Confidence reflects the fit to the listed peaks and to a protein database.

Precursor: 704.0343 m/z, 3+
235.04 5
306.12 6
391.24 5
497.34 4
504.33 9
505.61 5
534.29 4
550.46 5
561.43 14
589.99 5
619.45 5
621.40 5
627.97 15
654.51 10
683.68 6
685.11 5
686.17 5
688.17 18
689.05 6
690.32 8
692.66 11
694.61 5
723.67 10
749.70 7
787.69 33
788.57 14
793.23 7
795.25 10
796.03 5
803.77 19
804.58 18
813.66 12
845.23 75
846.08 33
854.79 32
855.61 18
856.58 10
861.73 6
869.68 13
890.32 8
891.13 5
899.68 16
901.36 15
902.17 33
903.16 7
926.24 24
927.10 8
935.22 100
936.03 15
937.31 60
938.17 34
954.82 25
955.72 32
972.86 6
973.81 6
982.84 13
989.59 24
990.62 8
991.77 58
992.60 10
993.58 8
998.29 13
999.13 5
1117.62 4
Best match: KIAGDELEHQGELADMIIK - 99%
Modifications: none; Elemental formula: C91H152N24O31S; Monoisotopic mass: 2109.0776 Da; Error: +1.6 ppm; Share of listed intensity explained: 35%; Bonds covered: 13 of 18; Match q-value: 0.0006; Order not fixed by the main ion series: G4-D5, E6-L7, A14-D15, I17-K19
Peak annotations: [(935.22, "y17++"), (991.77, "y18++"), (926.24, "b17++ or y17-H2O++"), (989.59, "y9"), (899.68, "y16++"), (627.97, "y11++"), (561.43, "b10++"), (869.68, "b16++"), (982.84, "b18++ or y18-H2O++"), (813.66, "y14++"), (692.66, "y12++"), (654.51, "b12++"), (504.33, "y4"), (990.62, "y9 isotope"), (690.32, "y6"), (550.46, "y10-H2O++"), (589.99, "b11++"), (497.34, "b9++"), (1117.62, "y10")]

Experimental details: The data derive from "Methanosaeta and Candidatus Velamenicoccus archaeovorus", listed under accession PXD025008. Recorded for this sample: run type: fraction series; organism: Methanosaeta and Candidatus Velamenicoccus archaeovorus (enrichment culture); material: cells; medium: methanogenic medium with limonene as carbon source; fraction: gel slice 10. Proteins were cut into peptides with trypsin. For these measurements the instrument was LTQ Orbitrap Velos and fragmentation was done by CID. MS2 resolution: low (0.5 m/z tolerance).